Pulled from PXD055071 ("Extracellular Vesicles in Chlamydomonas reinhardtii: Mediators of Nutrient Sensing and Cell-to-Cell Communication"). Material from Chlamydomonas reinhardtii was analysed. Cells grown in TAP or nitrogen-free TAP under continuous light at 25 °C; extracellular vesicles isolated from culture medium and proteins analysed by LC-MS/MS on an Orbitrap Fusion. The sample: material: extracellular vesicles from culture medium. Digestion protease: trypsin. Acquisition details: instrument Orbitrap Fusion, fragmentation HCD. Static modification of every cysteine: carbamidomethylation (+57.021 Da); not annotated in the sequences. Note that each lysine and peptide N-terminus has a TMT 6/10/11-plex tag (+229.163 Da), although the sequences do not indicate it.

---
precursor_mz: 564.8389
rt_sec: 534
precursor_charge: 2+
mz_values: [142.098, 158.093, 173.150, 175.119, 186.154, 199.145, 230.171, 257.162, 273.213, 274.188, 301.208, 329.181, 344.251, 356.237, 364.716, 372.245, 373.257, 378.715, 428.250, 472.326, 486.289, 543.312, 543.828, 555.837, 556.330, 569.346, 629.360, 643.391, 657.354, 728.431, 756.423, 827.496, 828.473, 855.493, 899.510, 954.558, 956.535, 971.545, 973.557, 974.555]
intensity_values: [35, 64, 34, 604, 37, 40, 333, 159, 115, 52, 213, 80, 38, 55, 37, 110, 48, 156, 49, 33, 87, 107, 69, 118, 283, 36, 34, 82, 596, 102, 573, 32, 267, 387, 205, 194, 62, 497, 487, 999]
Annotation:
175.12  y1 +R
274.19  y2 +V
373.26  y3 +V
472.33  y4 +V
643.39  y6 +GN
828.47  y8 +AN
301.21  b1 +A
372.25  b2 +A
486.29  b3 +N
543.31  b4 +G
657.35  b5 +N
756.42  b6 +V
855.49  b7 +V
954.56  b8 +V
158.09  y1-NH3
257.16  y2-NH3
569.35  y5-NH3
273.21  a1
344.25  a2
629.36  a5
728.43  a6
827.50  a7
555.84  precursor-H2O++
556.33  precursor-NH3++
199.15  internal VV
230.17  whole tag
Putative peptide: AANGNVVVR 0.99
Modified residues: only the fixed ones | Monoisotopic mass: 1127.6614 Da | Bonds covered: 8 of 8 | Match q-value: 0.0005 | Source protein: FAS1 domain-containing protein (CHLRE_12g492600v5, A8JDR9) | Observed mass: 1127.663 Da | Residues whose order the peaks leave open: none